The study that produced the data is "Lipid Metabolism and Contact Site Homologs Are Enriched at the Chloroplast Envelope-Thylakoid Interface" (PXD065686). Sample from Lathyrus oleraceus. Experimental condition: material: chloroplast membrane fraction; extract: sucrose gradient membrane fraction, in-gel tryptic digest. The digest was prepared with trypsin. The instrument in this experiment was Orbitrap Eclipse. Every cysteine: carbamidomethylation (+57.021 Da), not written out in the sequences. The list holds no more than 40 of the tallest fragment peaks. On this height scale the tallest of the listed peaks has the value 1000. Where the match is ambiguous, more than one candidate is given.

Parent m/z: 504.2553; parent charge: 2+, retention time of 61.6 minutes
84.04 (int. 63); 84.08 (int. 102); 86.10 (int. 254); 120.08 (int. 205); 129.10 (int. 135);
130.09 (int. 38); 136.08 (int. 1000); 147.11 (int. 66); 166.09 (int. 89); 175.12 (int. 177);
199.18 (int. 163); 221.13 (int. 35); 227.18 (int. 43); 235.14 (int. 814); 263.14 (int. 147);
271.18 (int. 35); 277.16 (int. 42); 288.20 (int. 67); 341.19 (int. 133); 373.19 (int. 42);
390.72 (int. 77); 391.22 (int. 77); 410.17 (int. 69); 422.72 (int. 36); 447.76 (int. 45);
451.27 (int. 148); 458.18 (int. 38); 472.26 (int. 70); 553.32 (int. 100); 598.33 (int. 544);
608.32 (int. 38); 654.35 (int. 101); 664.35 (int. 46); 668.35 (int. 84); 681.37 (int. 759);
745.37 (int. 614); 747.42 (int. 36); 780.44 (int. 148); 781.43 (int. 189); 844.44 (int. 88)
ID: YVM[+15.9949]FYIR 99%
Chemical formula: C49H70N10O11S; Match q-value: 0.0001; Protein: Photosynthetic NDH subunit of lumenal location 2 (KIW84_023471, A0A9D4YFL2); Protein positions: 134-140; Species: Pisum sativum; Stretches of unproven order: none
Fragment assignments:
84.04 (int. 63) (?); 84.08 (int. 102) (?); 86.10 (int. 254) (imm(L/I)); 120.08 (int. 205) (imm(F)); 129.10 (int. 135) (?);
130.09 (int. 38) (?); 136.08 (int. 1000) (imm(Y)); 147.11 (int. 66) (?); 166.09 (int. 89) (?); 175.12 (int. 177) (y1);
199.18 (int. 163) (?); 221.13 (int. 35) (?); 227.18 (int. 43) (?); 235.14 (int. 814) (a2); 263.14 (int. 147) (b2);
271.18 (int. 35) (y2-NH3); 277.16 (int. 42) (?); 288.20 (int. 67) (y2); 341.19 (int. 133) (y5-CH4SO 2+); 373.19 (int. 42) (y5 2+);
390.72 (int. 77) (y6-CH4SO 2+); 391.22 (int. 77) (?); 410.17 (int. 69) (b3); 422.72 (int. 36) (y6 2+); 447.76 (int. 45) (?);
451.27 (int. 148) (y3); 458.18 (int. 38) (internal M[+15.9949]FY); 472.26 (int. 70) (p-CH4SO 2+); 553.32 (int. 100) (?); 598.33 (int. 544) (y4);
608.32 (int. 38) (?); 654.35 (int. 101) (?); 664.35 (int. 46) (?); 668.35 (int. 84) (?); 681.37 (int. 759) (y5-CH4SO);
745.37 (int. 614) (y5); 747.42 (int. 36) (?); 780.44 (int. 148) (y6-CH4SO); 781.43 (int. 189) (?); 844.44 (int. 88) (y6)